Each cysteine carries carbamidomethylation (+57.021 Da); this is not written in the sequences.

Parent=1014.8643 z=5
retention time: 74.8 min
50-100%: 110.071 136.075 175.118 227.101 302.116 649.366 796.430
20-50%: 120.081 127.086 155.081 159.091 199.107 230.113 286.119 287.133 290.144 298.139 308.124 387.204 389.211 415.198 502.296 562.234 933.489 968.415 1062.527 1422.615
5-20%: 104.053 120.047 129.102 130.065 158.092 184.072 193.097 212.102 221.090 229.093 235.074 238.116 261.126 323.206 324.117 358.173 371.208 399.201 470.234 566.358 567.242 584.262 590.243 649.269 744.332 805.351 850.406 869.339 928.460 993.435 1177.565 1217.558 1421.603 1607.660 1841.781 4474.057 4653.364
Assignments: no ion series assigned
Top candidate: none found
Measured neutral mass: 5069.285 Da

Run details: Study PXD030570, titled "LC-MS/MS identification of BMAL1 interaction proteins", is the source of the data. Origin (species): Homo sapiens. The study examines how the circadian clock protein BMAL1 protects primate mesenchymal progenitor cells from aging by stabilizing heterochromatin and silencing LINE1. This dataset identifies BMAL1-interacting proteins by pull-down with BMAL1 as bait compared with a luciferase (Luc) control, followed by LC-MS/MS. Enzymatic digestion was performed using trypsin. The peptide ions were fragmented by HCD; the mass spectrometer was Q Exactive.